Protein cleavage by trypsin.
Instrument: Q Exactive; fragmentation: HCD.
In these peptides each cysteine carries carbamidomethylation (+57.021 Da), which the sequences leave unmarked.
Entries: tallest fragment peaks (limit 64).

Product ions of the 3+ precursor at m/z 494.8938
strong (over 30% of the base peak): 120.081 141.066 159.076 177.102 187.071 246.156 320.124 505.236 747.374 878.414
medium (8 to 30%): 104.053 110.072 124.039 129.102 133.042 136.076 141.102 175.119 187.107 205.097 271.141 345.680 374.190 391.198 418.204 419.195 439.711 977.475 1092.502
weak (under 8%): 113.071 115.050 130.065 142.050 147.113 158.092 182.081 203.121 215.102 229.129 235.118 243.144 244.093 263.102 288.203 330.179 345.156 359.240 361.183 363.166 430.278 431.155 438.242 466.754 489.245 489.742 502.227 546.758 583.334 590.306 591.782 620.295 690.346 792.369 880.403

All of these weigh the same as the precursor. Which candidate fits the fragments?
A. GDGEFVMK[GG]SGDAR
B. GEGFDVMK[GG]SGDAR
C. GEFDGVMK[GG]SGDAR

B = GEGFDVMK[GG]SGDAR. Count of matched b and y ions: 11 for A, 16 for B and 12 for C.

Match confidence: near certain, 99%
Peak assignments: 104.05 -> immonium M, 120.08 -> immonium F, 158.09 -> y1-NH3, 159.08 -> a2, 175.12 -> y1, 177.10 -> GF-CO internal, 187.07 -> b2, 187.11 -> DV-CO internal, 205.10 -> GF internal, 215.10 -> DV internal, 229.13 -> y2-NH3, 244.09 -> b3, 246.16 -> y2, 263.10 -> FD internal, 320.12 -> GFD internal, 330.18 -> K[GG]S internal, 361.18 -> y3, 374.19 -> y6++, 418.20 -> y4, 419.20 -> GFDV internal, 439.71 -> y7++, 489.25 -> y8++, 489.74 -> y8++ 13C, 502.23 -> K[GG]SGD internal, 505.24 -> y5, 546.76 -> y9++, 620.30 -> y10++, 747.37 -> y6, 878.41 -> y7, 977.48 -> y8, 1092.50 -> y9